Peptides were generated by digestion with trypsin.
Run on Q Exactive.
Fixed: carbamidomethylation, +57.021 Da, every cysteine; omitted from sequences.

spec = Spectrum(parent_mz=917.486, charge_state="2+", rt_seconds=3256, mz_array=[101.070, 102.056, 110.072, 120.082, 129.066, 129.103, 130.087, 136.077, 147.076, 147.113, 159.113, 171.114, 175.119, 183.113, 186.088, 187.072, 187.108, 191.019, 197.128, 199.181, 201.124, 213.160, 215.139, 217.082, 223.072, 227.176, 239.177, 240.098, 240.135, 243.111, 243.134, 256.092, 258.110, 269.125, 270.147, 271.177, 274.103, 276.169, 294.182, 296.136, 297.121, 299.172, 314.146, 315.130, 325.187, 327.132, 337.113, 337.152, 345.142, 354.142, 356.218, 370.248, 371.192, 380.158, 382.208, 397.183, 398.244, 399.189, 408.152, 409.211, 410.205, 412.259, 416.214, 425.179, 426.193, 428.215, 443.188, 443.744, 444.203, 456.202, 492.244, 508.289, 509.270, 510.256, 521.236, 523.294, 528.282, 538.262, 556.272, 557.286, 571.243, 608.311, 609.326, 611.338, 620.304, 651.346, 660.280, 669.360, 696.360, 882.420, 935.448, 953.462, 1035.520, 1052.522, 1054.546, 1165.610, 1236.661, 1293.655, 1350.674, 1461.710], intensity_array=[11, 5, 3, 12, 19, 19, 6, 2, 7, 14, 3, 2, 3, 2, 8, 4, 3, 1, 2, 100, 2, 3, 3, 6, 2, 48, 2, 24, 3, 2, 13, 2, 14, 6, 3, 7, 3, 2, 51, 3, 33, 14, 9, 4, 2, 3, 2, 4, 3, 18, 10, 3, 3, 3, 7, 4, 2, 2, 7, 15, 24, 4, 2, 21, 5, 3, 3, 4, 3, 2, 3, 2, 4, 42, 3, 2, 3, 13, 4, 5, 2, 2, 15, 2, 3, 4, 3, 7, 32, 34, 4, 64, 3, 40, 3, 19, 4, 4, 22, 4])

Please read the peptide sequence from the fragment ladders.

A precursor at m/z 917.486 with charge 2+ means a neutral mass of 1832.957 Da.

With water plus a proton (19.018) as the starting point, the y ladder from the C-terminus reads:
y1 147.113: +128.095 = K
y2 294.182: +147.069 = F
y3 409.211: +115.029 = D
y4 510.256: +101.045 = T
y5 609.326: +99.070 = V
y6 696.360: +87.034 = S
y(n) 882.420: +186.060 = possibly W, or A + D, or E + G (order not shown)
y(n) 953.462: +71.042 = A
y(n) 1052.522: +99.060 = V
y(n) 1165.610: +113.088 = L/I
y(n) 1236.661: +71.051 = A
Interval from the last y ion to the full peptide (MH+): 597.30 = a gap (residues unknown)

The b ladder begins at 1.007 (a proton) and is read from the N-terminus:
b2 227.176: +226.169 = tentatively L/I + L/I
b3 356.218: +129.042 = E
b(n) 669.360: +313.142 = a gap (residues unknown)

Between the cleavages of b 356.218 and y 1236.661, by the precursor mass: 242.09 = possibly N + Q (order not shown)

Result: [226.169 Da]E[242.09 Da]ALVA[186.060 Da]SVTDFK, incomplete where a mass is shown. L stands for leucine or isoleucine, which have the same mass.

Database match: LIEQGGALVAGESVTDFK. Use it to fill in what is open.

- LI: calculated 226.168, observed 226.169
- QGG: calculated 242.102, observed 242.09
- GE: calculated 186.064, observed 186.060
Whole peptide: calculated 1832.952 Da, measured 1832.957.

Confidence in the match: 0.99
Interpreted peaks:
* 101.070 = Imm-Q
* 102.056 = Imm-E
* 120.082 = Imm-F
* 129.066 = int. GA
* 129.103 = y1-H2O
* 130.087 = y1-NH3
* 147.113 = y1
* 159.113 = int. SV-CO
* 171.114 = int. VA
* 183.113 = int. VT-H2O
* 186.088 = int. QG
* 187.072 = int. GE
* 187.108 = int. SV
* 199.181 = a2
* 201.124 = int. VT
* 213.160 = int. LV
* 215.139 = int. IE-CO
* 217.082 = int. ES
* 227.176 = b2
* 240.098 = int. EQ-H2O
* 243.111 = int. QGG
* 243.134 = int. IE
* 256.092 = int. GES-H2O
* 258.110 = int. EQ
* 274.103 = int. GES
* 276.169 = y2-H2O
* 294.182 = y2
* 297.121 = int. EQG-H2O
* 299.172 = int. GGAL
* 314.146 = int. QGGA
* 315.130 = int. EQG
* 345.142 = int. AGES
* 356.218 = b3
* 371.192 = int. IEQ
* 409.211 = y3
* 428.215 = int. IEQG
* 492.244 = y4-H2O
* 510.256 = y4
* 523.294 = b5-H2O
* 609.326 = y5
* 651.346 = b7-H2O
* 669.360 = b7
* 696.360 = y6
* 882.420 = y8
* 935.448 = y9-H2O
* 953.462 = y9
* 1052.522 = y10
* 1165.610 = y11
* 1236.661 = y12
* 1293.655 = y13
* 1350.674 = y14
* 1461.710 = y15-NH3